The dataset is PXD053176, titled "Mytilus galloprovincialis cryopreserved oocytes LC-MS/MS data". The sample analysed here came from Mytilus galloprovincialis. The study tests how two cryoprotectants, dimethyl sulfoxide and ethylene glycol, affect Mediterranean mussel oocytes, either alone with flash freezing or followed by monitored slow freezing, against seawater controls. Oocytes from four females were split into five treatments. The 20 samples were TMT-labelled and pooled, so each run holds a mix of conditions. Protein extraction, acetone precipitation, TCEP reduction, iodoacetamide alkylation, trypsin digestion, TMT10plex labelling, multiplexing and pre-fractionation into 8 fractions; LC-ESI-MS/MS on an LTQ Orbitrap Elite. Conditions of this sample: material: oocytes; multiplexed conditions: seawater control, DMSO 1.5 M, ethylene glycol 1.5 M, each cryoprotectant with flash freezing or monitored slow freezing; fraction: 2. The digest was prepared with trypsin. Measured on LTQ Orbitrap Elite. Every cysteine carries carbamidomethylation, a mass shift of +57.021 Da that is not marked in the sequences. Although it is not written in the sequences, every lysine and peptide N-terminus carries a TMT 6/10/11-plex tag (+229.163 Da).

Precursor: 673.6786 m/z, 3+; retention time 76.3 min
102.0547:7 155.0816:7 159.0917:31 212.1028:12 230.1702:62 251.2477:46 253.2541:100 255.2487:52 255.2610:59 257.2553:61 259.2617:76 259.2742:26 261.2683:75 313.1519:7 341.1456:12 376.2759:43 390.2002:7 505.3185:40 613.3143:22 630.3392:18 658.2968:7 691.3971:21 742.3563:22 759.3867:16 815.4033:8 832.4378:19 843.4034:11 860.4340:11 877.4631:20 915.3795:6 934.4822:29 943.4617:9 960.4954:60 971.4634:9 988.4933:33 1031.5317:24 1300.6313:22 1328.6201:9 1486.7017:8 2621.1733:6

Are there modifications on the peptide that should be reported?
No modification to report.

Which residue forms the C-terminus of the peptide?
Lysine, symbol K.

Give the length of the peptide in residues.
Peptide length = 13 residues.

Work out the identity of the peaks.
y1 +K	376.2759
y2 +E	505.3185
y3 +W	691.3971
y5 +GE	877.4631
y6 +G	934.4822
y7 +P	1031.5317
b3 +ERD	630.3392
b4 +E	759.3867
b5 +T	860.4340
b6 +Q	988.4933
b10	1328.6201
y11-H2O	1486.7017
b3-NH3	613.3143
b4-NH3	742.3563
b5-NH3	843.4034
b6-NH3	971.4634
a5	832.4378
a6	960.4954
a10	1300.6313
internal PGG	212.1028
internal PGGE	341.1456
imm. E	102.0547
imm. W	159.0917
intact tag	230.1702

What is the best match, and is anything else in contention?
ERDETQPGGEWEK
Probability correct: 0.99

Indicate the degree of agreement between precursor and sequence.
Theoretical m/z = 673.6776, thus error = +1.4 ppm.

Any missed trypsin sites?
1 altogether: after R2.

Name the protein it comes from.
Clathrin light chain (MGAL_10B073122, A0A8B6DB95), residues 169 to 181.

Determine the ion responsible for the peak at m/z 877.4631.
The annotation at m/z 877.4631 is y5, which stands for the last 5 residues (GEWEK), charge 1+.